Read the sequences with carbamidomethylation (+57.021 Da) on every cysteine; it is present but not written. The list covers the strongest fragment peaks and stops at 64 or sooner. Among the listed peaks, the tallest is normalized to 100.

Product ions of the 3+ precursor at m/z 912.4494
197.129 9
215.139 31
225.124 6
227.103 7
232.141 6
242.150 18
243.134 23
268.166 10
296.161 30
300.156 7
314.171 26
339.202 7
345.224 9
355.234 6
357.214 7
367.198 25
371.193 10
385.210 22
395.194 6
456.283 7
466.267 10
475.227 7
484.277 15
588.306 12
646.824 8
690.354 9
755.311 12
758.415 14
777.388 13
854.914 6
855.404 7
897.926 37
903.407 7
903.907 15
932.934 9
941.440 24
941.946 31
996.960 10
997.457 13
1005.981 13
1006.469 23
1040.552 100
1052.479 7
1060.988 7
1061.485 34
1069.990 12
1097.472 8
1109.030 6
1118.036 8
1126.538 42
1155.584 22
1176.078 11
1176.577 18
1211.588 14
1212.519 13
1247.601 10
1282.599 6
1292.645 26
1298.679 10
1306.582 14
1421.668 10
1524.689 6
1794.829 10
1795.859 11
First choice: ELAAVLQESPEFEHDPNAAVNEIGR
Chance of being right: 99%
Modified residues: none | Monoisotopic mass: 2734.3198 Da | Precursor mass error: +2.4 ppm | Intensity explained: 76% | From protein: Vesicular-fusion protein SEC18 (FUG_LOCUS562330, A0A4U9F304) | Protein positions: 752-776 | Precursor neutral mass: 2734.326 Da | Order taken from the database: E1-L2, Q7-E8, P10-F12, P16-A18, A19-V20, N21-E22, G24-R25
Annotated peaks: 215.139 [a2], 225.124 [b2-H2O], 227.103 [internal PE], 232.141 [y2], 242.150 [internal LQ], 243.134 [b2], 296.161 [b3-H2O], 300.156 [internal EIG], 314.171 [b3], 345.224 [y3], 355.234 [internal LAAV], 357.214 [a4], 367.198 [b4-H2O], 371.193 [y7-NH3++], 385.210 [b4], 456.283 [a5], 466.267 [b5-H2O], 484.277 [b5], 588.306 [y5], 646.824 [y12++], 758.415 [y7], 897.926 [y16++], 932.934 [y17-NH3++], 941.440 [y17++], 941.946 [y17++ isotope], 996.960 [y18-H2O++], 997.457 [y18-NH3++], 1040.552 [y10], 1060.988 [y19-H2O++], 1061.485 [y19-NH3++], 1069.990 [y19++], 1118.036 [y20-NH3++], 1126.538 [y20++], 1155.584 [y11], 1176.078 [y21++], 1176.577 [y21++ isotope], 1211.588 [y22++], 1292.645 [y12], 1421.668 [y13], 1794.829 [y16]

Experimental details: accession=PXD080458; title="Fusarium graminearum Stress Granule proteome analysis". The sample was taken from Fusarium graminearum. The sample: extract: stress granule-enriched fraction. Digestion enzyme: trypsin. The instrument in this experiment was Q Exactive.